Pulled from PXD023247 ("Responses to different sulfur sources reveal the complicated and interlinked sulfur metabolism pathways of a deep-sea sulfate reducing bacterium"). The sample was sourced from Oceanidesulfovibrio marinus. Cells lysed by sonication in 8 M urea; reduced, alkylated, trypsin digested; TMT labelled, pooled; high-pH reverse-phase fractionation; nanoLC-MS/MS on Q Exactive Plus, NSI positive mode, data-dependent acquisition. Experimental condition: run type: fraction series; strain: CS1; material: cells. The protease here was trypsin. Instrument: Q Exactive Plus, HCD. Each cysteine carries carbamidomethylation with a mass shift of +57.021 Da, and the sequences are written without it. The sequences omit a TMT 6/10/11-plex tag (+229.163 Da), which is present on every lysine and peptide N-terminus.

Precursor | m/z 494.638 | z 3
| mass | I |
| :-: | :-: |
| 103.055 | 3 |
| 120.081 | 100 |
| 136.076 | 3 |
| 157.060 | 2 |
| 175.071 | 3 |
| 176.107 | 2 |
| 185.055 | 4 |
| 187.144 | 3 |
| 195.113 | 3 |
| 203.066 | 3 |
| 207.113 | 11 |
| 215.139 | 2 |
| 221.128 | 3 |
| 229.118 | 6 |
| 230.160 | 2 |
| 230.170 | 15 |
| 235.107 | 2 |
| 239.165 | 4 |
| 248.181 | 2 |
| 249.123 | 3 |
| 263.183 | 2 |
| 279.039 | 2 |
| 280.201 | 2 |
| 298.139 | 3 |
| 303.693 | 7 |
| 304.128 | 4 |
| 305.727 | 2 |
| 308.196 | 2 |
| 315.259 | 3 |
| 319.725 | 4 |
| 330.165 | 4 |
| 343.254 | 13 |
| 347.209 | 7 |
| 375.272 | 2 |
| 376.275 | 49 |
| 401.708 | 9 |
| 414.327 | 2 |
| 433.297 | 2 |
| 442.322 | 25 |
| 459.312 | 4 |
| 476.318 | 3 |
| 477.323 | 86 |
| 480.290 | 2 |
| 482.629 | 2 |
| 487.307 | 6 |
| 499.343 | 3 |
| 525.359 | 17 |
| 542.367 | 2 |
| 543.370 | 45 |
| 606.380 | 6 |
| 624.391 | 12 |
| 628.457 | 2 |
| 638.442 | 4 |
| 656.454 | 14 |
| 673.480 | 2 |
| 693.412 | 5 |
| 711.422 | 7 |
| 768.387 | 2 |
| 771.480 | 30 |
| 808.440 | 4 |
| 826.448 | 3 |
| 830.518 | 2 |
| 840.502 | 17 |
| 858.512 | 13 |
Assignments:
mz,ion
120.081,immonium F
477.323,y2
376.275,y1
543.370,b3
771.480,b5
442.322,b2
525.359,b3-H2O
840.502,b6-H2O
230.170,intact tag
656.454,b4
858.512,b6
343.254,b1
624.391,y3
207.113,internal-SF-CO
711.422,y4
347.209,y4-H2O 2+
303.693,y3-H2O 2+
606.380,y3-H2O
229.118,internal-LD
693.412,y4-H2O
808.440,y5-H2O
239.165,y2 2+
330.165,internal-TLD
459.312,y2-H2O
638.442,b4-H2O
185.055,internal-DS-H2O
187.144,internal-TL-CO
221.128,internal-FT-CO
826.448,y5
315.259,a1
249.123,internal-FT
175.071,internal-DS-CO
203.066,internal-DS
215.139,internal-TL
414.327,a2
235.107,internal-SF
628.457,a4
830.518,a6
230.160,y2-H2O 2+
Candidates: {"LVTLDSFTK": "99%"}
Mods: only the fixed ones
Chemical formula: C63[13C]8H118N12[15N]2O19
Theoretical neutral mass: 1480.8907 Da
Bond coverage: 8 of 8
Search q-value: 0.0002
Stretches of unproven order: none